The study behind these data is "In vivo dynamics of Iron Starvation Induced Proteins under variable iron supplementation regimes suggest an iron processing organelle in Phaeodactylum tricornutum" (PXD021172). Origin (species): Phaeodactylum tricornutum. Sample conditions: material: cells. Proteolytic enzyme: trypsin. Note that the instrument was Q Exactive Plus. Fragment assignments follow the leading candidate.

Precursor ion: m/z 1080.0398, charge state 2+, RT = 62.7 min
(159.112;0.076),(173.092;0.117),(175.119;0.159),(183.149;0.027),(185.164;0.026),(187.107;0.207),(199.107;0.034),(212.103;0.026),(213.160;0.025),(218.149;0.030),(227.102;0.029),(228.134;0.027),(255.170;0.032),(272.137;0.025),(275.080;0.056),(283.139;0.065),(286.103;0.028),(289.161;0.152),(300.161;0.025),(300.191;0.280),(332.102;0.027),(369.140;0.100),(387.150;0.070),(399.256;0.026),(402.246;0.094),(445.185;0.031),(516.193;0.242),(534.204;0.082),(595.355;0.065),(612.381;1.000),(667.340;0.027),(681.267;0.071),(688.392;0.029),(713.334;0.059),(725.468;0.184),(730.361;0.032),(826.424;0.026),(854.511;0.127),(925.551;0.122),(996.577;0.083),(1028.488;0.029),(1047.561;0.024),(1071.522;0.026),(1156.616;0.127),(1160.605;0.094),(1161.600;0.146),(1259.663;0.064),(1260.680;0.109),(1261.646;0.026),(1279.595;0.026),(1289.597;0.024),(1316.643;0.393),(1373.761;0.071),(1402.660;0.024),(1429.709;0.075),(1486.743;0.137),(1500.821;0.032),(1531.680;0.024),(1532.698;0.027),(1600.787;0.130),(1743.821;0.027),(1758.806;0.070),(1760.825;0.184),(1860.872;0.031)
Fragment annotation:
| m/z | ion |
|---|---|
| 175.119 | y1 +R |
| 289.161 | y2 +N |
| 402.246 | y3 +I |
| 612.381 | y5 +PI |
| 725.468 | y6 +I |
| 854.511 | y7 +E |
| 925.551 | y8 +A |
| 996.577 | y9 +A |
| 1156.616 | y10 +C(cam) |
| 1316.643 | y11 +C(cam) |
| 1429.709 | y12 +I |
| 1486.743 | y13 +G |
| 1600.787 | y14 +N |
| 1760.825 | y15 +C(cam) |
| 187.107 | b2 +SV |
| 300.191 | b3 +L |
| 399.256 | b4 +V |
| 730.361 | b7 +C(cam)NG |
| 272.137 | y2-17 |
| 595.355 | y5-17 |
| 1743.821 | y15-17 |
| 713.334 | b7-17 |
| 826.424 | b8-17 |
| 159.112 | a2 |
| 1071.522 | p-17^2+ |
| 185.164 | internal VL-28 |
| 213.160 | internal VL |
| 228.134 | internal IN |
| 275.080 | internal C(cam)N |
| 332.102 | internal C(cam)NG |
| 445.185 | internal C(cam)NGI |
Sequence: SVLVC(cam)NGIC(cam)C(cam)AAEIPIINR
Estimated confidence: secure
PTMs: carbamidomethylation on C5, carbamidomethylation on C9 and carbamidomethylation on C10
Molecular formula: C90H155N27O28S3
Calculated monoisotopic mass: 2158.0697 Da
Intensity explained: 68%
Bond coverage: 16 of 18
Neutral mass: 2158.065 Da
Residues the ladder does not order: S1-V2, P15-I16